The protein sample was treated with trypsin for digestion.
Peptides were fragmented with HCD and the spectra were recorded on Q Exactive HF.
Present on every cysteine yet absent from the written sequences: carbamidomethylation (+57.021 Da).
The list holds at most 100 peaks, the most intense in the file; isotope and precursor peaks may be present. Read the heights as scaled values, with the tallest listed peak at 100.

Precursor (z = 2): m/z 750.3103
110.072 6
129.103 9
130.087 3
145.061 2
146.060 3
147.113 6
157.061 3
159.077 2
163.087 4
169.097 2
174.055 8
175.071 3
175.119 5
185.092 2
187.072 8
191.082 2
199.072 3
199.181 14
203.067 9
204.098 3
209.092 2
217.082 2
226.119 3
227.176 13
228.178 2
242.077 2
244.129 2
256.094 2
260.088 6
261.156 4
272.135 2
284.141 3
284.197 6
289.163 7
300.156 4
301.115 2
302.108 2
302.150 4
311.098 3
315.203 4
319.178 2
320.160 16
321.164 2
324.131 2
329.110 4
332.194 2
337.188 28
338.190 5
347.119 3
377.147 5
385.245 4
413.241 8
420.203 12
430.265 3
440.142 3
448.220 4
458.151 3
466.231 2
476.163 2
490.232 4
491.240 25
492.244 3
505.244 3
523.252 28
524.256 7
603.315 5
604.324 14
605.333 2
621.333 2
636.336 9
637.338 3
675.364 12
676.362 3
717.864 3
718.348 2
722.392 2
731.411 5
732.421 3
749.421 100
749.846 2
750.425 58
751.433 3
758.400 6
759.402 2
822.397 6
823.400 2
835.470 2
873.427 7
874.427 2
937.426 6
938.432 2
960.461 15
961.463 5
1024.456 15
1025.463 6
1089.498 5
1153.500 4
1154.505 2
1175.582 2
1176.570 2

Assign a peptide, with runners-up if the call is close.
{"SDGSESDM[+15.9949]ALAMNR": 0.99}

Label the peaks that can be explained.
y1 +R = 175.119; y2 +N = 289.163; y3 +M = 420.203; y4 +A = 491.240; y5 +L = 604.324; y6 +A = 675.364; y7 +M[+15.9949] = 822.397; y8 +D = 937.426; y9 +S = 1024.456; y10 +E = 1153.500; b2 +SD = 203.067; b3 +G = 260.088; b4 +S = 347.119; b5 +E = 476.163; y2-NH3 = 272.135; y7-CH4SO = 758.400; y8-CH4SO = 873.427; y9-CH4SO = 960.461; y10-CH4SO = 1089.498; b3-H2O = 242.077; b4-H2O = 329.110; b5-H2O = 458.151; a2 = 175.071; y4 iso1 = 492.244; y5 iso1 = 605.333; y6 iso1 = 676.362; y7-CH4SO iso1 = 759.402; y7 iso1 = 823.400; y8-CH4SO iso1 = 874.427; y8 iso1 = 938.432; y9-CH4SO iso1 = 961.463; y9 iso1 = 1025.463; y10 iso1 = 1154.505

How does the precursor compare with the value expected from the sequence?
Compared with the calculated m/z (750.3087), the error amounts to +2.2 ppm.

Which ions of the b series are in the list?
b2, b3, b4 and b5.

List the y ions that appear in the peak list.
y1, y2, y3, y4, y5, y6, y7, y8, y9 and y10.